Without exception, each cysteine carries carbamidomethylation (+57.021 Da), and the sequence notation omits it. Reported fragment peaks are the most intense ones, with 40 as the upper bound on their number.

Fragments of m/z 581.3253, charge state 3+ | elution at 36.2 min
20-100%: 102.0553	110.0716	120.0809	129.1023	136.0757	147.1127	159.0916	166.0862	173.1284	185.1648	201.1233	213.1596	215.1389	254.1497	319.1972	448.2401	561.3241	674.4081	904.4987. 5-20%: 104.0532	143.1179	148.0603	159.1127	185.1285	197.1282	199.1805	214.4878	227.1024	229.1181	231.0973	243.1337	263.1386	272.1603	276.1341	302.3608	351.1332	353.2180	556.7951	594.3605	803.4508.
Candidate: VIGTIAGPETELIETAK, 99%
Modified residues: none; Chemical formula: C77H132N18O27; Calculated mass: 1740.9509 Da; Mass error: +1.8 ppm; Matched intensity: 59%; Bond coverage: 8 of 16; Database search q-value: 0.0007; Precursor neutral mass: 1740.954 Da; Cleavage: one end was not made by the enzyme
Ion assignments:
185.1648 → a2
201.1233 → y2-NH3
674.4081 → y6
561.3241 → y5
213.1596 → b2
448.2401 → y4
129.1023 → y1-H2O
904.4987 → y8
102.0553 → E immonium
147.1127 → y1
319.1972 → y3
215.1389 → internal-TI
243.1337 → internal-EL
803.4508 → y7
227.1024 → internal-PE
185.1285 → internal-IA
556.7951 → y10-H2O 2+
272.1603 → y5-H2O 2+
594.3605 → b7-H2O
353.2180 → b4-H2O
231.0973 → internal-ET
197.1282 → internal-TI-H2O

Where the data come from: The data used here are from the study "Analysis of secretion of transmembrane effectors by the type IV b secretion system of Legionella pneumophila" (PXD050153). The sample analysed here came from Legionella pneumophila. Protein cleavage by trypsin. Spectra from Q Exactive, fragmentation method HCD.